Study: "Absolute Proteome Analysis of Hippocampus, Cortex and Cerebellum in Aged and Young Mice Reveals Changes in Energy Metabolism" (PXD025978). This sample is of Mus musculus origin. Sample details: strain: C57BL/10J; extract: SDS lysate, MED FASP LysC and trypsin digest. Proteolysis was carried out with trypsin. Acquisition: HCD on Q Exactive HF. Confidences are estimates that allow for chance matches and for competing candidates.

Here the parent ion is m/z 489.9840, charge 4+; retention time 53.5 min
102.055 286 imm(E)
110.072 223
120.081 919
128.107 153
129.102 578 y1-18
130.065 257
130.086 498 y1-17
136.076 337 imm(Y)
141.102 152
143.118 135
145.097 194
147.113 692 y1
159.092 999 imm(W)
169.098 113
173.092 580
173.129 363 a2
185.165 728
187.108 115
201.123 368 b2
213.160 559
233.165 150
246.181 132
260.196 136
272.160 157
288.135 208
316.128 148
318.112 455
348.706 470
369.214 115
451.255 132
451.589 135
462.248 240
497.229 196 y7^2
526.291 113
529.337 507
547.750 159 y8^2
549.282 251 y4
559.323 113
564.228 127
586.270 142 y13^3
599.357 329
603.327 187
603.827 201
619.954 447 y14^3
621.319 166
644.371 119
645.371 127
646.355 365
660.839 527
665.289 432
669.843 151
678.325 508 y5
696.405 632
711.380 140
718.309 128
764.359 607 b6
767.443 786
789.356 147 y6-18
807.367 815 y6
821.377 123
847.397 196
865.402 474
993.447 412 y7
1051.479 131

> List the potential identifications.
VTERYDVTWEEMRDK - 99%

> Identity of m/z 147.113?
The signal at m/z 147.113 corresponds to y1, namely the last residue (K), charge 1+.

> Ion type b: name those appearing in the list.
b2 and b6.

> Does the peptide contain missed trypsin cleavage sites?
The sequence shows 2: after R4 and R13.